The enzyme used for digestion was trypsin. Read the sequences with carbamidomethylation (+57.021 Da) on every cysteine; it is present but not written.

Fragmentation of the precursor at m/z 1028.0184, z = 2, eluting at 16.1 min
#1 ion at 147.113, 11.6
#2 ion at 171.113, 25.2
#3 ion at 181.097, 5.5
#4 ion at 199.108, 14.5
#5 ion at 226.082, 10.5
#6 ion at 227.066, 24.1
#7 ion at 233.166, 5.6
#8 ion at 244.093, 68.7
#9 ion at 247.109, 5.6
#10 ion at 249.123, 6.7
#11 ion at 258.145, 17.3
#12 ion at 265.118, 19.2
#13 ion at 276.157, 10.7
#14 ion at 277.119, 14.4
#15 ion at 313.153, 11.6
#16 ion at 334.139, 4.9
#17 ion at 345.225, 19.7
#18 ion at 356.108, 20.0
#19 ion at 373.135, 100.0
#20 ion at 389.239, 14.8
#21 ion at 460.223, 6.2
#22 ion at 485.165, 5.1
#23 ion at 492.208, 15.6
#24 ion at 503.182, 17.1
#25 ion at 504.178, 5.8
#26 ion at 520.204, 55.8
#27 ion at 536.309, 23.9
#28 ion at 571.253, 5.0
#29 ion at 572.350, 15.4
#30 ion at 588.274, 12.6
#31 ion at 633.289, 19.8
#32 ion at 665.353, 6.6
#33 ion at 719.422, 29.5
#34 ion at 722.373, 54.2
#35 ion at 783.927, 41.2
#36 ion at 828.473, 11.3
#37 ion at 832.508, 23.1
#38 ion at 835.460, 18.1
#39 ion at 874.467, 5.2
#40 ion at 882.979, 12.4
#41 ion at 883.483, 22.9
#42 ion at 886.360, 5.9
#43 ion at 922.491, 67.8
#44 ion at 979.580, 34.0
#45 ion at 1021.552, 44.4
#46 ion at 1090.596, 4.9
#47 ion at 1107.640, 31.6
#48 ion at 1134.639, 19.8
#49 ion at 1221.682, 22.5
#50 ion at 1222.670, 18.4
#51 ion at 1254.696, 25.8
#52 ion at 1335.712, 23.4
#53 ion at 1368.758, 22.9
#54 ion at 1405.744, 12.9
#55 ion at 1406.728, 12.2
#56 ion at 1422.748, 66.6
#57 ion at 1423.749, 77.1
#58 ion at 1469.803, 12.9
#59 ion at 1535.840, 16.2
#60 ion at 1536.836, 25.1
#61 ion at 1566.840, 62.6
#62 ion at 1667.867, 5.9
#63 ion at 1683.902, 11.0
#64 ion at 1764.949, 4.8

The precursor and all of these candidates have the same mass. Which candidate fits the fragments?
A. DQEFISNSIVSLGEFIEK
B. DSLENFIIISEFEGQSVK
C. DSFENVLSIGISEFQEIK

Best fit: A

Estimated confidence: very strong
Fragment matches: y1 at 147.113 | int LG at 171.113 | b2-H2O at 226.082 | b2-NH3 at 227.066 | b2 at 244.093 | int EF-CO at 249.123 | y2-H2O at 258.145 | y2 at 276.157 | int EF at 277.119 | int GEF at 334.139 | b3-NH3 at 356.108 | b3 at 373.135 | y3 at 389.239 | a4 at 492.208 | b4-NH3 at 503.182 | b4 at 520.204 | y4 at 536.309 | b5 at 633.289 | y5 at 665.353 | y6 at 722.373 | y7 at 835.460 | y8 at 922.491 | y9 at 1021.552 | y10 at 1134.639 | y11 at 1221.682 | y12 at 1335.712 | y13 at 1422.748 | y13 isotope at 1423.749 | y14 at 1535.840 | y14 isotope at 1536.836